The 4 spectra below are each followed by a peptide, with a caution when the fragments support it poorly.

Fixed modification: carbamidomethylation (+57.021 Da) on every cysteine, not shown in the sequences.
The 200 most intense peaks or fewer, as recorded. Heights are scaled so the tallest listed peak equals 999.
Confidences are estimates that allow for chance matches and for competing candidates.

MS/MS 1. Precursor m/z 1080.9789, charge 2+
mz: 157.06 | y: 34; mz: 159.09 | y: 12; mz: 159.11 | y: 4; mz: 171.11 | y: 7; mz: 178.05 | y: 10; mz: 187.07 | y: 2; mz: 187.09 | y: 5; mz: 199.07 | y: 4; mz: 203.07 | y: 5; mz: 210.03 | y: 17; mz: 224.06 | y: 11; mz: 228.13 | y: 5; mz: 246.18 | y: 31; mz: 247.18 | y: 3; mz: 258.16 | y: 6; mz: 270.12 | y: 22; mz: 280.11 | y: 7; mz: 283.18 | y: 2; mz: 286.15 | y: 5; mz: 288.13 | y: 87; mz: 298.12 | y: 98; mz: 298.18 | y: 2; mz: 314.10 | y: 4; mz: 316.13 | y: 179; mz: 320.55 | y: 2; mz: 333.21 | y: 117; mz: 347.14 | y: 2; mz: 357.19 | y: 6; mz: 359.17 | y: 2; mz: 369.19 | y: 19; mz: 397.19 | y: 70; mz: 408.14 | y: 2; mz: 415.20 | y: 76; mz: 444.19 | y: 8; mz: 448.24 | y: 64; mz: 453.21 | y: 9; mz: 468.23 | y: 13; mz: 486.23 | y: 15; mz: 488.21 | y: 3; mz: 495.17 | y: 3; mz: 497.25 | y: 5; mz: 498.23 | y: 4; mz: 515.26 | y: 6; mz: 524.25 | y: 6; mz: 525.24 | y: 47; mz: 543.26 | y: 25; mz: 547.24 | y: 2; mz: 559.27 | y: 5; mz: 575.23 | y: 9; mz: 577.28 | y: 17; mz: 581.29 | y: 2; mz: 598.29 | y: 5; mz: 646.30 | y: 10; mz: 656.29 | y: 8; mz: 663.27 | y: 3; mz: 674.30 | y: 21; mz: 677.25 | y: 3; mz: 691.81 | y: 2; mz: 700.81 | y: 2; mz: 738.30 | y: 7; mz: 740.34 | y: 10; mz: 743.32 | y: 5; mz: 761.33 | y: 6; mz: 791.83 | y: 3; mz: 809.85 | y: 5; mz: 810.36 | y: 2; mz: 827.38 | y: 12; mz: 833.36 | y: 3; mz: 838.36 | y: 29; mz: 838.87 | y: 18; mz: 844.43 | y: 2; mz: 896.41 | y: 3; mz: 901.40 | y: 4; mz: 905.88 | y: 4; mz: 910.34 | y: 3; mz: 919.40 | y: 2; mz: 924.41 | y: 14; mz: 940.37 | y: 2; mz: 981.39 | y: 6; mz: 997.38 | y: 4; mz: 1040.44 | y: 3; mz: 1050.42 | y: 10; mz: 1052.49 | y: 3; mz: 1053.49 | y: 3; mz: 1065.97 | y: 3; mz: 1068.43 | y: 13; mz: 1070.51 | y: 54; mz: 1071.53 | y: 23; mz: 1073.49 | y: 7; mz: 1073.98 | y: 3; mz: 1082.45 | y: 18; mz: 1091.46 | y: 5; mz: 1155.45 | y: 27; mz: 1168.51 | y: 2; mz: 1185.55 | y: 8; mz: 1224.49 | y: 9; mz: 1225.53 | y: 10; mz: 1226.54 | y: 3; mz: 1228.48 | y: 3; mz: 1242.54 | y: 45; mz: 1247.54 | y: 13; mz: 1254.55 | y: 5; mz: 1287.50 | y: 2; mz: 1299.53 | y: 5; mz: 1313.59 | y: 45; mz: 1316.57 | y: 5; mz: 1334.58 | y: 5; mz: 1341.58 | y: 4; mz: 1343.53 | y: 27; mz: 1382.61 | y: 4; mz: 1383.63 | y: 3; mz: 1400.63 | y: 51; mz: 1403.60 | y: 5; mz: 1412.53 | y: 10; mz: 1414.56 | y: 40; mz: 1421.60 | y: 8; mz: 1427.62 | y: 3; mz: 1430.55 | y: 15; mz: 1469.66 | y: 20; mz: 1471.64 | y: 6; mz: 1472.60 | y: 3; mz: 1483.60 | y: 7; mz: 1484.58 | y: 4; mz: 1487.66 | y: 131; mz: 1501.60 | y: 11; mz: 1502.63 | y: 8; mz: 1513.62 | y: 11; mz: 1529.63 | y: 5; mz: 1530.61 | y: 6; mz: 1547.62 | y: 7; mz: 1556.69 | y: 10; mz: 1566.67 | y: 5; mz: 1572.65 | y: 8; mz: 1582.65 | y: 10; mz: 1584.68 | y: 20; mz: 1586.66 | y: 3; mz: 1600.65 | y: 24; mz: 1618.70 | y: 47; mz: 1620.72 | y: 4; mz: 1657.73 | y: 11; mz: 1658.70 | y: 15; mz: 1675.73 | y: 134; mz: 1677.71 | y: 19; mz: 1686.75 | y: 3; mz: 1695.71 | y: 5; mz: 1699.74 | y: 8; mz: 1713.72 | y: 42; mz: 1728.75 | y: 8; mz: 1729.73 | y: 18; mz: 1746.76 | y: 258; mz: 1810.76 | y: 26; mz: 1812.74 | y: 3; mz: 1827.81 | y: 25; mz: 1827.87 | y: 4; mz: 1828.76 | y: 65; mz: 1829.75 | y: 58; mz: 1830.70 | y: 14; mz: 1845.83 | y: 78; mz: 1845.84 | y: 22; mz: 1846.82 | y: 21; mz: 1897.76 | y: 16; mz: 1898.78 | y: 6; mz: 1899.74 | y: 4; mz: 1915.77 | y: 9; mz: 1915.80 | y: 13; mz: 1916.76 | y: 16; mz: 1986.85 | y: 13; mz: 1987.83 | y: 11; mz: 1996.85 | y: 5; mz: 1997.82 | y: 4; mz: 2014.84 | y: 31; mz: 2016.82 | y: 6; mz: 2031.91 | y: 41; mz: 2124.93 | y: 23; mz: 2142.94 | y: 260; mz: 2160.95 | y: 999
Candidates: unidentified
Measured neutral mass: 2159.943 Da

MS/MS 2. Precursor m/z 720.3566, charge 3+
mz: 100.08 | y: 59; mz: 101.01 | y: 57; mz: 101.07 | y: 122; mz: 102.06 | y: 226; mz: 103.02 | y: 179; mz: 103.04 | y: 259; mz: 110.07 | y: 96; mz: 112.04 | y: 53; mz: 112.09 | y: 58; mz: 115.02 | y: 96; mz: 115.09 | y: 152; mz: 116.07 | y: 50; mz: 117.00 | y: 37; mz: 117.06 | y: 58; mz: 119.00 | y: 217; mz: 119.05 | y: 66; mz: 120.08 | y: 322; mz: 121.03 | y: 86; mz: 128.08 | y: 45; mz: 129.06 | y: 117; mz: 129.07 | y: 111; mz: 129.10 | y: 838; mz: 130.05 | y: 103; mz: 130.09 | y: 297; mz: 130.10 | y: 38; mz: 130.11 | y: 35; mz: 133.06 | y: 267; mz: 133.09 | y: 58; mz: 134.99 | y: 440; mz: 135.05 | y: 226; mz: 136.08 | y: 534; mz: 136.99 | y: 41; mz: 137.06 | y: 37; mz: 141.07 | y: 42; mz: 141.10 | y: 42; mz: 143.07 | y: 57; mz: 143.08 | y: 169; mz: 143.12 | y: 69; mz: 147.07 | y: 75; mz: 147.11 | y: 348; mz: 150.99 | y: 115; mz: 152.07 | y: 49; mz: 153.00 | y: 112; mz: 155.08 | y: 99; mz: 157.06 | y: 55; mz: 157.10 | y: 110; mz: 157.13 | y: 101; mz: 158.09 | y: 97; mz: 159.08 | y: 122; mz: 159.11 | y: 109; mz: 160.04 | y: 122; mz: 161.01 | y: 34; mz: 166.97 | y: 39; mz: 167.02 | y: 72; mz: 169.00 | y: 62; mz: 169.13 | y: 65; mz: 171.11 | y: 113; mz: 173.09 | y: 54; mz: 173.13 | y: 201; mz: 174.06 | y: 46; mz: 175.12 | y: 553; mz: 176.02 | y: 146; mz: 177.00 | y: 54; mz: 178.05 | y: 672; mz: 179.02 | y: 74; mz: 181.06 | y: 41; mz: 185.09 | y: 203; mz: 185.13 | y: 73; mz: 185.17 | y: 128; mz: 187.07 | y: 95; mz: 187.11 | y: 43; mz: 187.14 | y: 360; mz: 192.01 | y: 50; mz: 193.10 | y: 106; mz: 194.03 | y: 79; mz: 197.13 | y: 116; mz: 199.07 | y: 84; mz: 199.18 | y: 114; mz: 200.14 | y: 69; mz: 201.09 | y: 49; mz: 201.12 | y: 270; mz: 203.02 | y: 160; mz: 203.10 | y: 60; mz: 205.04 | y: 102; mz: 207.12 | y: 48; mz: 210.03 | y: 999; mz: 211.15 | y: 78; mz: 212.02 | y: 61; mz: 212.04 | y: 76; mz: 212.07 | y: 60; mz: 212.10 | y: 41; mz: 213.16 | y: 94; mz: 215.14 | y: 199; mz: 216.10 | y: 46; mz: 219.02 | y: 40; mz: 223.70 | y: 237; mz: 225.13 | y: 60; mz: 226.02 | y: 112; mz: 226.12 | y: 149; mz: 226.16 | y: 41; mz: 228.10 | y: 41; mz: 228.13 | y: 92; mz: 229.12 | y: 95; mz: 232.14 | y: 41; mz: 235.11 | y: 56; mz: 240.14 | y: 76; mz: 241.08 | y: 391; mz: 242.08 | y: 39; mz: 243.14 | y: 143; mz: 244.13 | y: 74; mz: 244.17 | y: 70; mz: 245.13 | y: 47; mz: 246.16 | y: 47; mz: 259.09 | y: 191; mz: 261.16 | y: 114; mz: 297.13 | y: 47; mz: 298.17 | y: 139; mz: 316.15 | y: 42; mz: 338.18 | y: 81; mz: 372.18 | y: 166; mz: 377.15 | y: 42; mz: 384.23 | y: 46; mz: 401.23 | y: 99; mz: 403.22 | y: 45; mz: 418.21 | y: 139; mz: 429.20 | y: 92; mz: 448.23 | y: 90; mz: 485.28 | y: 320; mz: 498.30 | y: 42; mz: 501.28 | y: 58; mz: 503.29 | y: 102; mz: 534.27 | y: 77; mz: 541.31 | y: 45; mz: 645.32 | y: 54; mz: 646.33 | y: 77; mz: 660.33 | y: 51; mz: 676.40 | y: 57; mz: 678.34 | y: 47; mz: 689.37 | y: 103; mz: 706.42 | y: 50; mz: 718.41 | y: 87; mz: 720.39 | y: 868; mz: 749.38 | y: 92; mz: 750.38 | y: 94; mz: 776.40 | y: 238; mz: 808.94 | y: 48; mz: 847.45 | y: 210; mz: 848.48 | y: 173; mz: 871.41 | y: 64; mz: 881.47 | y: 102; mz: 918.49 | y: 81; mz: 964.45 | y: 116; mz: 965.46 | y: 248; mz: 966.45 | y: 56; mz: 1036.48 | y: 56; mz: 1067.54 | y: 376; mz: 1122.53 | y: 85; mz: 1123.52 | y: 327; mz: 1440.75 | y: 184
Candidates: no reliable match
Measured neutral mass: 2158.048 Da

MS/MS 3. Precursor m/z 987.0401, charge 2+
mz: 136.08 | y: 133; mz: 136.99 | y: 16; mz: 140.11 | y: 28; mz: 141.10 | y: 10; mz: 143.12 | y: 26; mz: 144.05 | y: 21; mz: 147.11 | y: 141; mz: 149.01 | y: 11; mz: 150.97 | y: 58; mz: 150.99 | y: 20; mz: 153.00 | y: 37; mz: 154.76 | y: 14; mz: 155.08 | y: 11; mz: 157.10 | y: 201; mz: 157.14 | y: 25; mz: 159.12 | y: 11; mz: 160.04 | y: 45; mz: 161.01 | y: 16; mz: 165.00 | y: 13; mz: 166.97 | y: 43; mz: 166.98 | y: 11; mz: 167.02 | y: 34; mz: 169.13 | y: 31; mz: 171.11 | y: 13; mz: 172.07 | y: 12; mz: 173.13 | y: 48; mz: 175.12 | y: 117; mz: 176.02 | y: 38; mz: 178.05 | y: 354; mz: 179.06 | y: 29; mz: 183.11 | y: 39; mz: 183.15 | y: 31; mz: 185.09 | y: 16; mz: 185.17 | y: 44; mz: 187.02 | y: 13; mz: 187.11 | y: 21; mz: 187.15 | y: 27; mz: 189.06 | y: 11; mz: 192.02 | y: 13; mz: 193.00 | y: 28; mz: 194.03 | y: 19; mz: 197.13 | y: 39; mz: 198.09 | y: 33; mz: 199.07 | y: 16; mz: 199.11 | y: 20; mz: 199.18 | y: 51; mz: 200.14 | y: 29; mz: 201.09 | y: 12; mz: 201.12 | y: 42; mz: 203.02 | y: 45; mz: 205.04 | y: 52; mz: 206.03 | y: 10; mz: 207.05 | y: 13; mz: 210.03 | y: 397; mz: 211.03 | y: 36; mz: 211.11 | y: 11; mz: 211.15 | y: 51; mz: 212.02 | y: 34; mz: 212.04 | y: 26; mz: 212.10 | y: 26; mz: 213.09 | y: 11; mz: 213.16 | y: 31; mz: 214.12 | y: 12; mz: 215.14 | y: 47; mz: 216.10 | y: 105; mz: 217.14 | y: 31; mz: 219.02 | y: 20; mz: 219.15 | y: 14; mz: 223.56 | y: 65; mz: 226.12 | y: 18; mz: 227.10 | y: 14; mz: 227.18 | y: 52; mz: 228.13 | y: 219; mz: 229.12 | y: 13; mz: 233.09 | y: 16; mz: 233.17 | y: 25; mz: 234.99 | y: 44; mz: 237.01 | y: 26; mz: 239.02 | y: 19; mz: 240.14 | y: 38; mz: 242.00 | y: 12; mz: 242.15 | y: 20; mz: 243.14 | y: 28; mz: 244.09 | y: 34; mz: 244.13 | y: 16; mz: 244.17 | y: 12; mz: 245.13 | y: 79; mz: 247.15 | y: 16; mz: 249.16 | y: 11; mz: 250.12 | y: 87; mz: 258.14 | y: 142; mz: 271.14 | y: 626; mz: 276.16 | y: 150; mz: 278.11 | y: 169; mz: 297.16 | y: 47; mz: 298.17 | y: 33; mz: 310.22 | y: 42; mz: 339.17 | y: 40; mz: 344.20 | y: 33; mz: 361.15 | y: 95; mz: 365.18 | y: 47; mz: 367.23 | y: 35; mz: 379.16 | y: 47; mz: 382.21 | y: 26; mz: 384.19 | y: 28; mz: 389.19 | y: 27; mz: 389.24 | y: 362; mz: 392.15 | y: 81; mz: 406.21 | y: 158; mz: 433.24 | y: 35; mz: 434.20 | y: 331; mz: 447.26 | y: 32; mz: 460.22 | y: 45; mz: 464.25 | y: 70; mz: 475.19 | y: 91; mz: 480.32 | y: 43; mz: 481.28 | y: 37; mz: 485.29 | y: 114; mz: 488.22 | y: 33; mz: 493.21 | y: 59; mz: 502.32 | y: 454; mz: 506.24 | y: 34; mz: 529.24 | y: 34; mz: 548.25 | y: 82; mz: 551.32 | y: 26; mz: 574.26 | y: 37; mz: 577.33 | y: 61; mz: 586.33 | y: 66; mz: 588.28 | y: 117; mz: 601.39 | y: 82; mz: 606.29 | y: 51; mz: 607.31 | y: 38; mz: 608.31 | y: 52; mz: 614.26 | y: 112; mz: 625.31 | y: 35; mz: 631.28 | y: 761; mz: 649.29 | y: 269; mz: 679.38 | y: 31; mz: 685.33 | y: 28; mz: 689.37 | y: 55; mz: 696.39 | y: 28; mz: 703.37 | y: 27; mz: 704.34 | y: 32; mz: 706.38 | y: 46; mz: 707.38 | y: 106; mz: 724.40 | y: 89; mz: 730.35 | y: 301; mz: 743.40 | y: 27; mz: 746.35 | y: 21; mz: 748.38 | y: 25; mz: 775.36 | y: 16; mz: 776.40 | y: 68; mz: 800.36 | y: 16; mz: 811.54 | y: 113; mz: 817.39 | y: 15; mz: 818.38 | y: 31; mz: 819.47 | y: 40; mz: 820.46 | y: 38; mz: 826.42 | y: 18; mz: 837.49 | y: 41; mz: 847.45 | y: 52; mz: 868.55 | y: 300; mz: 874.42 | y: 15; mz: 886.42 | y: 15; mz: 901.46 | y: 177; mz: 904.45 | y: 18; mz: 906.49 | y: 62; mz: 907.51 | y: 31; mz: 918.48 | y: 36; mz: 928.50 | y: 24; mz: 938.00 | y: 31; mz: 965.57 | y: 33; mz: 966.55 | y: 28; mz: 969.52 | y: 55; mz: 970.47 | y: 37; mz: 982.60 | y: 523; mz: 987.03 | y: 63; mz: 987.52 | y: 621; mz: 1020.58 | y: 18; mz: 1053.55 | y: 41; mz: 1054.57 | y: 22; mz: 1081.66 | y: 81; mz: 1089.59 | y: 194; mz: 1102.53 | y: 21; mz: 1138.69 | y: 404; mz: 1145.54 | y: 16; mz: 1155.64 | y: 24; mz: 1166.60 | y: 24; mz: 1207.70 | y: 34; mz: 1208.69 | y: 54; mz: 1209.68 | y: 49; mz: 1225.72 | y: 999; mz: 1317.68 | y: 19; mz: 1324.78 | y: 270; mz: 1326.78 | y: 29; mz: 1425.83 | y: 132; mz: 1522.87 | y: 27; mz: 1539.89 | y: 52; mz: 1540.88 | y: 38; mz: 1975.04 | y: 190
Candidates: none found
Measured neutral mass: 1972.066 Da

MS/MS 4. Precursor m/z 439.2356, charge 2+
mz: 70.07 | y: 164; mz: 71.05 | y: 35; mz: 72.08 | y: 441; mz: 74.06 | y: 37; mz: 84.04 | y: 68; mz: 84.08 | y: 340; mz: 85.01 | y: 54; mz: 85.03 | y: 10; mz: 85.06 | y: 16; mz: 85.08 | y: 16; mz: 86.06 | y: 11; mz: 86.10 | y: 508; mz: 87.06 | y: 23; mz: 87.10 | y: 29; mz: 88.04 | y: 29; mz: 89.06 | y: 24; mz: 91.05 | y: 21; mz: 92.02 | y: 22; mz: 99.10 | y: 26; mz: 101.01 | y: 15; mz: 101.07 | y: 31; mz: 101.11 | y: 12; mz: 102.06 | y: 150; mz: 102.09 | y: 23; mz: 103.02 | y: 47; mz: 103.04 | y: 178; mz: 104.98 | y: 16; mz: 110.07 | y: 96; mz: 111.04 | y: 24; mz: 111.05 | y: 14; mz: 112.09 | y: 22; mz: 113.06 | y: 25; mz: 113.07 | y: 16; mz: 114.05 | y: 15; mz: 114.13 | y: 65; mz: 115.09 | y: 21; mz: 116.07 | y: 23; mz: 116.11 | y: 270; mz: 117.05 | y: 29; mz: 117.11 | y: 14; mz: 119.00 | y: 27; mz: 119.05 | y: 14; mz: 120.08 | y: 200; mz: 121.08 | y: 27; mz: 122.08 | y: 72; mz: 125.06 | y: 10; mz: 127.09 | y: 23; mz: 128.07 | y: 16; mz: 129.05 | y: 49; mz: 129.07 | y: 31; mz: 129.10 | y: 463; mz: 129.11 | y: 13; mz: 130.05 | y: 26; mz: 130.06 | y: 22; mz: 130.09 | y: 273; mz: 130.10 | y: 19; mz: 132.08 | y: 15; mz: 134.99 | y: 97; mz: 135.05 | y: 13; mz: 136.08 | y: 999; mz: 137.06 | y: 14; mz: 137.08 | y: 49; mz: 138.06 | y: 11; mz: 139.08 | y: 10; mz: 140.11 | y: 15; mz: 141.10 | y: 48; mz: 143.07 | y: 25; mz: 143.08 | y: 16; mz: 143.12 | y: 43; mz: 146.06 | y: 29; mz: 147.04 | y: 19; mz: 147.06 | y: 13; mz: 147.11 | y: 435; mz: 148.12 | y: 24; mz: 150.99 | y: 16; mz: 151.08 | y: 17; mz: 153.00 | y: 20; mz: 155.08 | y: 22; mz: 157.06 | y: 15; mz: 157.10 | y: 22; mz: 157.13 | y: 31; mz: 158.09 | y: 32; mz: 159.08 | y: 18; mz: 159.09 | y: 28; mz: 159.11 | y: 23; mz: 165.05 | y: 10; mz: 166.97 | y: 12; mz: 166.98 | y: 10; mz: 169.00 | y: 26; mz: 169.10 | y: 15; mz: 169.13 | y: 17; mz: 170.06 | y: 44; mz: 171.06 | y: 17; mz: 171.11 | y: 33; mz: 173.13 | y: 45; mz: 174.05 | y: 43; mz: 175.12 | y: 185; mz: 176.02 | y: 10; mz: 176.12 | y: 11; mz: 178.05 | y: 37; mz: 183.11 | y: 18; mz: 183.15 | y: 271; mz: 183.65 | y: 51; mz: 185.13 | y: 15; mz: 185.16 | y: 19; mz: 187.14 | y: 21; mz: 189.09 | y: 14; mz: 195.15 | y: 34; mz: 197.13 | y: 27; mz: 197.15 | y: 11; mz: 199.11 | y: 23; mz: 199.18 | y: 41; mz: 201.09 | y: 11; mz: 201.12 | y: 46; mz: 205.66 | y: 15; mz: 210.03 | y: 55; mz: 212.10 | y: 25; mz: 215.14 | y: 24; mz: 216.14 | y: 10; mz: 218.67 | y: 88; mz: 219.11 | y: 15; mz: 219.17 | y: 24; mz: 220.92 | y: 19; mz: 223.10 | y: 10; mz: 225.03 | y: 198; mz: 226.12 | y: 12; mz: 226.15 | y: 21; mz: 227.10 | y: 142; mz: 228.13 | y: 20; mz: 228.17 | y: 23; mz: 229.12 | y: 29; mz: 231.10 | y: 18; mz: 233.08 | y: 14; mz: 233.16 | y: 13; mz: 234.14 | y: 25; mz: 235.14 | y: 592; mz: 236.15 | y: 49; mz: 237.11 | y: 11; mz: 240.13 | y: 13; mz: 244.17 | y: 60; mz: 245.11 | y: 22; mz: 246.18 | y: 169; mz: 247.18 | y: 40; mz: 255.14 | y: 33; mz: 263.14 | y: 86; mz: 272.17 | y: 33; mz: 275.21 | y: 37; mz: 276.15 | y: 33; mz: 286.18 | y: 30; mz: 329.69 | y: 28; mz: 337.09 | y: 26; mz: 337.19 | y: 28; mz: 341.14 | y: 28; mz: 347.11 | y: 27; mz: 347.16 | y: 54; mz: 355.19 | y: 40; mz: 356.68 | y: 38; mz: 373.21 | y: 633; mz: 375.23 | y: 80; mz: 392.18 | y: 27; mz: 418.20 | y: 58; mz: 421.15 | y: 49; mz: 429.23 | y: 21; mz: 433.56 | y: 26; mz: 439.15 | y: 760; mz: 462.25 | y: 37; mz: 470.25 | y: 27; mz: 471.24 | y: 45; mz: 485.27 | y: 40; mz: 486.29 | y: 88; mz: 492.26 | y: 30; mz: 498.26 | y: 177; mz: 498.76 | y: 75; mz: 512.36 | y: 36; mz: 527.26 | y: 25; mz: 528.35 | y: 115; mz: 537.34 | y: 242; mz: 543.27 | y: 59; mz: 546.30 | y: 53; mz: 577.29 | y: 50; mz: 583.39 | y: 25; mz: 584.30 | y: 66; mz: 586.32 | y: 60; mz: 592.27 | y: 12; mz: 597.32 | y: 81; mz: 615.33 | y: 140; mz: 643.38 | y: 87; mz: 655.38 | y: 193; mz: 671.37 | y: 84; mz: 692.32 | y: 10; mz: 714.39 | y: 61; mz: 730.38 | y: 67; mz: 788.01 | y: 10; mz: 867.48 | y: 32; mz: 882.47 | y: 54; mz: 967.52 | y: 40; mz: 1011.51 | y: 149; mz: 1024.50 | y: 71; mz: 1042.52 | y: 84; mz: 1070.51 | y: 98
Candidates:
1. YVELPEK, probable
Explained intensity: 43% | Bond coverage: 5 of 6 | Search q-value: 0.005 | Measured neutral mass: 876.457 Da
Fragment annotation:
mz,ion
136.08,immonium Y
373.21,y3
235.14,a2
86.10,immonium L/I
129.10,y1-H2O
72.08,immonium V
147.11,y1
84.08,immonium K-NH3
130.09,y1-NH3
70.07,immonium P
102.06,immonium E
227.10,int. PE
615.33,y5
486.29,y4
263.14,b2
597.32,y5-H2O
84.04,immonium E-H2O
236.15,a2 M+1
137.08,immonium Y M+1
201.12,int. VE-CO
355.19,y3-H2O
276.15,y2
229.12,int. VE
87.10,immonium L/I M+1
392.18,b3
148.12,y1 M+1
199.11,int. PE-CO
101.11,immonium K

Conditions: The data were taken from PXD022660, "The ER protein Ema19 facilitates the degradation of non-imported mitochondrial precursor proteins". Species listed for the study: Chlamydomonas reinhardtii and Saccharomyces cerevisiae. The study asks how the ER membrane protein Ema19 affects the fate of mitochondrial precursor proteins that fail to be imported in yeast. The digest was prepared with trypsin. The instrument used was Q Exactive HF. Charge deconvolution was applied to those fragments whose charge was readable.